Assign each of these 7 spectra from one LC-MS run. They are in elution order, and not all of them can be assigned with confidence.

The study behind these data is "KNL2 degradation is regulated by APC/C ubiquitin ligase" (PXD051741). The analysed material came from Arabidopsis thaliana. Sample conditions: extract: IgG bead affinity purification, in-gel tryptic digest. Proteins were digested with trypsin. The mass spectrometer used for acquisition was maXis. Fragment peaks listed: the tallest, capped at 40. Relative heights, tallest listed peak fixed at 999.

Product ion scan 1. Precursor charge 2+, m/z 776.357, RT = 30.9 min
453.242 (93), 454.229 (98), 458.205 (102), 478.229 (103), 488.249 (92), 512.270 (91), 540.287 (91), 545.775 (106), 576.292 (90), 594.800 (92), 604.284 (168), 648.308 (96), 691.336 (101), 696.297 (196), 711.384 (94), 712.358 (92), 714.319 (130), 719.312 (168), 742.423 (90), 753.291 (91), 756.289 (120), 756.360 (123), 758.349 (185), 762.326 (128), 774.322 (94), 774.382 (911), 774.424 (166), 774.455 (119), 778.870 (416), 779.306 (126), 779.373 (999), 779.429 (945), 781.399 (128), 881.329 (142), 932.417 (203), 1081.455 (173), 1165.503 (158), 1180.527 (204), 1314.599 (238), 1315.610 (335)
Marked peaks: {"753.291": "y7", "881.329": "y8 +Q", "1081.455": "y10 +SI", "1180.527": "y11 +V", "453.242": "b5-18", "454.229": "b5-17", "540.287": "b6-18"}
Sequence: SANVVSIQGM[Oxidation]N[Deamidated]GDSR (prob. 60%); something else (prob. 40%)

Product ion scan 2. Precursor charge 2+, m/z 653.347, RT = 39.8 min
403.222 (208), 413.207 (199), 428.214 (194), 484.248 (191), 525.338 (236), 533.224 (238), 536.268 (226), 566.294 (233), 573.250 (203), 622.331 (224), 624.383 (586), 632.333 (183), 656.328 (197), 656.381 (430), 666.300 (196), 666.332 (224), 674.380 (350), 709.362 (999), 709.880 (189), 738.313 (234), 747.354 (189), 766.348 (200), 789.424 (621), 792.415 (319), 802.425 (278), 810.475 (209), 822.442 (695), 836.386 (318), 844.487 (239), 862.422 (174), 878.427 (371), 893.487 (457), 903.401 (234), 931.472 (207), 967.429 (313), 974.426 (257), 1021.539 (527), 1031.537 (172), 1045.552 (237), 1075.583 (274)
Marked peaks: {"622.331": "y6", "709.362": "y7 +S", "822.442": "y8 +I", "893.487": "y9 +A", "1021.539": "y10 +Q", "413.207": "b4", "484.248": "b5 +A", "566.294": "y11-18^2+"}
Sequence: GVQQAISSAAAFR (prob. 90%)

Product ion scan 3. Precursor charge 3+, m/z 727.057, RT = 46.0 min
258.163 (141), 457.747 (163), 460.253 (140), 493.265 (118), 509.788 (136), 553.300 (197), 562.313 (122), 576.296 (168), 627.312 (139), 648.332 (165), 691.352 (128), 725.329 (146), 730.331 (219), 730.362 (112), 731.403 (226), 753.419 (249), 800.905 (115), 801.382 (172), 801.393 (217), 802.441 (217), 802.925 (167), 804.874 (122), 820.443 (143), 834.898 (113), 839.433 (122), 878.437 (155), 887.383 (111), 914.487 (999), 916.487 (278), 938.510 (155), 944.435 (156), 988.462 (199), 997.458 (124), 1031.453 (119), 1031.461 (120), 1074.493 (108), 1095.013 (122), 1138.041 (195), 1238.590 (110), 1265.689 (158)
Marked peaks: {"576.296": "y4", "914.487": "y8", "457.747": "y8^2+", "493.265": "y9^2+ +A", "753.419": "b7", "562.313": "b11^2+", "1265.689": "b13 +AA", "802.441": "b17^2+", "460.253": "b9-18^2+", "509.788": "b10-18^2+", "553.300": "b11-18^2+"}
Sequence: SAIRPIDPSVSAAPGLAQLC[Carbamidomethyl]R (prob. 85%); something else (prob. 15%)

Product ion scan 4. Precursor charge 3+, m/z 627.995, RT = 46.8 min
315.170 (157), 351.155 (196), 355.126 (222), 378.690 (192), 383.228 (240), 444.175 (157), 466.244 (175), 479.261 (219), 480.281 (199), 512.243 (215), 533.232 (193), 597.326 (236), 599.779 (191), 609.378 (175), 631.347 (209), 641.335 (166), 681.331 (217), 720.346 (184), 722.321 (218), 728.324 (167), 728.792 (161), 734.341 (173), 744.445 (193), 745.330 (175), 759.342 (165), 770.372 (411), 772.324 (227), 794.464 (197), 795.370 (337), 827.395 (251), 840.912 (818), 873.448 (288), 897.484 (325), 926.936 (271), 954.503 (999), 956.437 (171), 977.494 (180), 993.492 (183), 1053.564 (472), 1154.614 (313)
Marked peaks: {"641.335": "y5", "770.372": "y6 +E", "954.503": "y8 +IA", "1053.564": "y9 +V", "1154.614": "y10 +T"}
Sequence: ELEQNLTVIAETVHER picked at isotope +1 (prob. 85%); something else (prob. 15%)

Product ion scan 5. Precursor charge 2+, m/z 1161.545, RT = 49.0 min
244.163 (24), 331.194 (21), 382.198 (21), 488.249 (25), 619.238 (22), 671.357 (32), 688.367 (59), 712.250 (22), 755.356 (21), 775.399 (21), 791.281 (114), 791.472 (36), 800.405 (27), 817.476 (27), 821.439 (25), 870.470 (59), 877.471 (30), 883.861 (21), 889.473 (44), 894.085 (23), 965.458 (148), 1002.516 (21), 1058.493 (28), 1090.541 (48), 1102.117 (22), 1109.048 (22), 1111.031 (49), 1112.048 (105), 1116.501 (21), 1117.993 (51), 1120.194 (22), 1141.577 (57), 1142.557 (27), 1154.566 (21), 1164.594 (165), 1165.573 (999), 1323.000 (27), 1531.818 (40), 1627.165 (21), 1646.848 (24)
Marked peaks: {"244.163": "y2 +PK", "331.194": "y3 +S", "877.471": "y8", "1531.818": "y14", "1646.848": "y15 +D", "619.238": "b6", "791.281": "b8 +GD"}
Sequence: PGSFDDGDPQTTNLYVGNLSPK (prob. 90%)

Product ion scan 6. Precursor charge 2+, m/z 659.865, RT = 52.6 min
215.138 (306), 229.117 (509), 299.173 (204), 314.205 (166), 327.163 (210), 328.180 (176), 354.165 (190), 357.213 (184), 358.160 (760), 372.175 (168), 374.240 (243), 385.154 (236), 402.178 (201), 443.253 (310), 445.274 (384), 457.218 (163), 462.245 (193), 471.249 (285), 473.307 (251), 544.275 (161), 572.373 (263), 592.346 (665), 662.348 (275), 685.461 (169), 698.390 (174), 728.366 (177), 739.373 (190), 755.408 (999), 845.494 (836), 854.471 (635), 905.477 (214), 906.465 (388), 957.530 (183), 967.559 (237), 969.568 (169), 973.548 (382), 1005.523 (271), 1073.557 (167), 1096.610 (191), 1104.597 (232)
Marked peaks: {"473.307": "y4", "572.373": "y5 +V", "685.461": "y6 +L", "845.494": "y7 +C[Carbamidomethyl]", "973.548": "y8 +Q", "327.163": "b4-18"}
Sequence: GSSLQC[Carbamidomethyl]LVNVLK picked at isotope +1 (prob. 90%)

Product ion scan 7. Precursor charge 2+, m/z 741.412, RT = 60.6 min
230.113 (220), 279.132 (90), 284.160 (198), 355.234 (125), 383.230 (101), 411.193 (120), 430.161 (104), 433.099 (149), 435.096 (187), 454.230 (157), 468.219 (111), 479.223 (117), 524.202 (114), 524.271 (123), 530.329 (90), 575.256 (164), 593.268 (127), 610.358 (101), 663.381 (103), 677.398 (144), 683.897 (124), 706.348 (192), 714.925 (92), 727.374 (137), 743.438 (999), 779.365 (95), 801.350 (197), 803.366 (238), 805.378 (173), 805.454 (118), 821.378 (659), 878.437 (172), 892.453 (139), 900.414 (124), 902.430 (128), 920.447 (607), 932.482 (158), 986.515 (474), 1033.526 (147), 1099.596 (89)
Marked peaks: {"986.515": "y9", "1099.596": "y10 +I", "284.160": "b3 +[Acetyl]-LAG", "383.230": "b4 +V", "355.234": "a4"}
Sequence: [Acetyl]-LAGVIPNLADTVEK (prob. 35%); something else (prob. 65%)